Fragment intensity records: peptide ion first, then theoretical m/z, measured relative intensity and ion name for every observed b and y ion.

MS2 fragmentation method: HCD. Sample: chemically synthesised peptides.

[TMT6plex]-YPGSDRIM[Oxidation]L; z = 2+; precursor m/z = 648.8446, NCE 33
<pre>
<132.1019, 1> "y1"
<279.1373, 9> "y2"
<392.2214, 3> "y3"
<393.2336, 100> "b1"
<452.7315, 3> "y8^2"
<453.2375, 17> "b6^2"
<490.2863, 1> "b2"
<509.7796, 3> "b7^2"
<547.3077, 2> "b3"
<548.3225, 10> "y4"
<583.2973, 7> "b8^2"
<634.3398, 4> "b4"
<749.3668, 13> "b5"
<750.3815, 5> "y6"
<807.4029, 1> "y7"
<904.4557, 30> "y8"
<905.4678, 17> "b6"
</pre>

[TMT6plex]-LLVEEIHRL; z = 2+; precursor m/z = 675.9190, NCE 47
<pre>
<132.1019, 6> "y1"
<288.2030, 32> "y2"
<343.2543, 99> "b1"
<425.2619, 50> "y3"
<456.3383, 100> "b2"
<538.3460, 28> "y4"
<555.4067, 63> "b3"
<667.3886, 13> "y5"
<684.4493, 83> "b4"
<796.4312, 10> "y6"
<813.4919, 88> "b5"
<895.4996, 27> "y7"
<926.5760, 12> "b6"
<1008.5837, 26> "y8"
<1063.6349, 8> "b7"
</pre>

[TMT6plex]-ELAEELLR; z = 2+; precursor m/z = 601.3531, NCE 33
<pre>
<175.1190, 96> "y1"
<288.2030, 6> "y2"
<359.2128, 45> "b1"
<401.2871, 39> "y3"
<472.2969, 20> "b2"
<530.3297, 39> "y4"
<543.3340, 25> "b3"
<659.3723, 5> "y5"
<672.3766, 45> "b4"
<730.4094, 22> "y6"
<801.4192, 100> "b5"
<843.4935, 32> "y7"
<914.5032, 81> "b6"
<1027.5873, 32> "b7"
</pre>